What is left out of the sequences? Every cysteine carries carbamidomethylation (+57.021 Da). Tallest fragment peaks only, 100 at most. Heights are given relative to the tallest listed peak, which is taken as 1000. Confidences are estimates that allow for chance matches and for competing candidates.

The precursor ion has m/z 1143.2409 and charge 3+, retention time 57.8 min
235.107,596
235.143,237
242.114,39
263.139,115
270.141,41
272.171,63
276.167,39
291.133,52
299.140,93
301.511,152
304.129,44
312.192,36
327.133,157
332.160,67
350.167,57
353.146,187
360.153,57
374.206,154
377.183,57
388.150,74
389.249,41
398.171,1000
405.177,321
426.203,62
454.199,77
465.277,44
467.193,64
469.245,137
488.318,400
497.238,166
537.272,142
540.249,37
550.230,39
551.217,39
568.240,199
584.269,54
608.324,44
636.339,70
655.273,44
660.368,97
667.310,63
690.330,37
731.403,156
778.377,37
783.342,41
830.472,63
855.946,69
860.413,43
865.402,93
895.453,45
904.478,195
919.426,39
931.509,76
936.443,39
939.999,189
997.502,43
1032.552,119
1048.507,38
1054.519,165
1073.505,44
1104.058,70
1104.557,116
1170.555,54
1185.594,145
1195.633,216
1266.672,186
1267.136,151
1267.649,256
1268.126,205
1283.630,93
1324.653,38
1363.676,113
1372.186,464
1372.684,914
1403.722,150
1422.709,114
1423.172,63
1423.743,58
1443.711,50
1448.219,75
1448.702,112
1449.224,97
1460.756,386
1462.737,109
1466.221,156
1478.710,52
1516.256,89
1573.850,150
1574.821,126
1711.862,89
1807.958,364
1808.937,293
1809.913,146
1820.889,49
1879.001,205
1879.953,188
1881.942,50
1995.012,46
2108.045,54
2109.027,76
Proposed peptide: AYYVSTPIYYVNDAPHLGHAYTTVAGDVLTR - 99%
Precursor error: +3.6 ppm
Intensity explained: 69%
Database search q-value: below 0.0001
Organism: Streptomyces peucetius
Order not fixed by the main ion series: A1-Y2, P7-I8, G26-D27, T30-R31
Fragment matches: 398.171 [b3]; 1372.684 [y25(2+)+i]; 235.107 [b2]; 1372.186 [y25(2+)]; 488.318 [y4]; 1460.756 [y14]; 1807.958 [y17]; 1267.649 [y23(2+)+i]; 235.143 [YV-CO internal]; 1195.633 [y11]; 1879.001 [y18]; 904.478 [y17(2+)]; 939.999 [y18(2+)]; 1266.672 [y12]; 497.238 [b4]; 1054.519 [y20(2+)]; 327.133 [YY internal]; 731.403 [y7]; 1466.221 [y27(2+)]; 374.206 [PIY internal]; 1267.136 [y23(2+)]; 1573.850 [y15]; 1403.722 [y13]; 1185.594 [y22(2+)]; 537.272 [PIYY internal]; 469.245 [a4]; 1032.552 [y10]; 1104.557 [y21(2+)+i]; 263.139 [YV internal]; 1422.709 [y26(2+)]; 1363.676 [y25-NH3(2+)]; 660.368 [y6]; 299.140 [YY-CO internal]; 931.509 [y9]; 636.339 [PIYYV internal]; 1104.058 [y21(2+)]; 855.946 [y16(2+)]; 332.160 [YVS-H2O internal]; 667.310 [b6-H2O]; 830.472 [y8]; 426.203 [YYV internal]; 377.183 [YVN internal]; 350.167 [YVS internal]; 584.269 [b5]; 2108.045 [y20]; 1443.711 [y14-NH3]; 895.453 [b8]; 997.502 [y19(2+)]; 389.249 [y3]; 276.167 [y2]; 919.426 [b16-NH3(2+)]; 312.192 [TPI internal]

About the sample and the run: This sample is of Streptomyces peucetius subsp. caesius origin. The digesting enzyme was trypsin. MS instrument: Q Exactive HF | fragmentation: HCD.